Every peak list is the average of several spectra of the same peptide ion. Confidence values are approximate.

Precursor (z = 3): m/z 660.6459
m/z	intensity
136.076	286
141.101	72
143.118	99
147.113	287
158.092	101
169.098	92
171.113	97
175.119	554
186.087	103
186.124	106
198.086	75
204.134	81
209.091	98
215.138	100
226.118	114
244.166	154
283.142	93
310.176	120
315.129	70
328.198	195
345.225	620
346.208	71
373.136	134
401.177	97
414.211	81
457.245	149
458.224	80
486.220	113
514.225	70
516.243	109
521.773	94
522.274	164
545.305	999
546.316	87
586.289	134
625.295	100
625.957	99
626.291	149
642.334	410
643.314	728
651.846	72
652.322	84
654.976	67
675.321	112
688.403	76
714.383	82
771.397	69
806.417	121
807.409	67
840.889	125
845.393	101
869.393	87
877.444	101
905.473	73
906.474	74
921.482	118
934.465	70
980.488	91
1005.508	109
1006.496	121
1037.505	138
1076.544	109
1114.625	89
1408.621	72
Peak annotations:
136.076: imm. Y
147.113: y1
283.142: b2-NH3
310.176: y2
457.245: y3
516.243: b4
586.289: y4
654.976: precursor-NH3(3+)
714.383: y5
840.889: y13(2+)
845.393: b7
877.444: y6
1006.496: y7
Proposed sequence: NK(cam)SEITDEEYKEFYK 55%; (cam)-NKSEITDEEYKEFYK 25%; NKSE(cam)ITDEEYKEFYK 10%
Positional isomers that this scan does not fully resolve.
Taxon: Escherichia coli

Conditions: Sample source (organism): Escherichia coli. Fragmentation was done with HCD.